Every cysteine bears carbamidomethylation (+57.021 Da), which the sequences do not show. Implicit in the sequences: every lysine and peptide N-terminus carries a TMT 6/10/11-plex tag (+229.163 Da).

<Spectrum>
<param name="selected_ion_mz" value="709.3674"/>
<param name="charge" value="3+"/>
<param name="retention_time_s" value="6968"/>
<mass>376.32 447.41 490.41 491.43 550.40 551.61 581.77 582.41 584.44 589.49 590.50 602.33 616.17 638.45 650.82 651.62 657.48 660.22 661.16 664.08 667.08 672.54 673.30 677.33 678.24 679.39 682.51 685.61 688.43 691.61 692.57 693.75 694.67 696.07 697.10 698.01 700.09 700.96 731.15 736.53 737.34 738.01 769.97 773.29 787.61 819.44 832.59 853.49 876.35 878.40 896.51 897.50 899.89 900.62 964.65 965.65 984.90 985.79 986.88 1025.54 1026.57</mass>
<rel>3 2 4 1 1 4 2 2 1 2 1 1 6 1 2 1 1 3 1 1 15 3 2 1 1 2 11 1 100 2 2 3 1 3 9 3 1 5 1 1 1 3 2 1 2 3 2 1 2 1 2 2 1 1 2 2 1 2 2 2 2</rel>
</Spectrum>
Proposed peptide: VVM[Oxidation]EFLHECM[Oxidation]VNK
Certainty: 90%
Mods: oxidation on M3 and oxidation on M10
Molecular formula: C87[13C]8H154N20[15N]2O26S3
Calculated monoisotopic mass: 2125.0776 Da
Precursor mass error: +1.3 ppm
Cleavages seen: 6 of 12
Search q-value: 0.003
Order not shown by the fragments: V1-L6, M10-V11
Annotation:
* 376.32 = y1
* 490.41 = y2
* 491.43 = y2 iso1
* 551.61 = b7^2
* 581.77 = y7^2
* 616.17 = b8^2
* 696.07 = b9^2
* 896.51 = y5
* 897.50 = y5 iso1
* 964.65 = b6

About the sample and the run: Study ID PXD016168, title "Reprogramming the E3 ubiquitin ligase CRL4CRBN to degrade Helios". Material from Homo sapiens was analysed. Conditions of this sample: run type: fraction series; strain: Jurkat; material: cells; health: T-cell acute lymphoblastic leukemia cell line; time: 4 hours; tmt channels: vehicle (DMSO) x3, ALV1 1 µM, ALV2 1 µM; fraction: 15. The protein sample was treated with trypsin for digestion. The mass spectrometer used was Orbitrap Fusion Lumos, with CID as the fragmentation method. MS2 resolution: low (0.5 m/z tolerance).